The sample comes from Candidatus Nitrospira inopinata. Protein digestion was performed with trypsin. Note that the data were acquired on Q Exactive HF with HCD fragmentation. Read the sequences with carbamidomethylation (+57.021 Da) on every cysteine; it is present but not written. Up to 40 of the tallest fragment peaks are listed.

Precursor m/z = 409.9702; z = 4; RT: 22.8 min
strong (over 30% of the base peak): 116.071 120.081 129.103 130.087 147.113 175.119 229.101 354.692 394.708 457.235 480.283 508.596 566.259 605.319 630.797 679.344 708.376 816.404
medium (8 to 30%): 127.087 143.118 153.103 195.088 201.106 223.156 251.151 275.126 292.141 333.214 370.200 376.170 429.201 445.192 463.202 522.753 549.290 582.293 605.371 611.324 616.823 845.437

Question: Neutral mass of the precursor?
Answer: 1635.852 Da, which is the difference m/z − 1.00728 multiplied by 4.

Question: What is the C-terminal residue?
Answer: Lysine (K).

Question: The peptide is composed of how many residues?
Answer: It has 14 residues.

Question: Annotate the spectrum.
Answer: 147.11 -> y1; 333.21 -> y3; 480.28 -> y4; 611.32 -> y5; 708.38 -> y6; 354.69 -> y6 2+; 845.44 -> y7; 616.82 -> y10 2+; 457.24 -> y11 3+; 508.60 -> y13 3+; 679.34 -> b6; 129.10 -> y1-H2O; 130.09 -> y1-NH3; 195.09 -> int(GH); 201.11 -> int(PM-CO); 223.16 -> int(HI-CO); 229.10 -> int(PM); 251.15 -> int(HI); 275.13 -> int(HH); 292.14 -> int(PGH); 376.17 -> int(PMF); 429.20 -> int(PGHH); 463.20 -> int(PMFS); 566.26 -> int(PGHHH); 120.08 -> immonium F

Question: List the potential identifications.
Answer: LPGHHHIHPMFSVK
Probability correct: 99%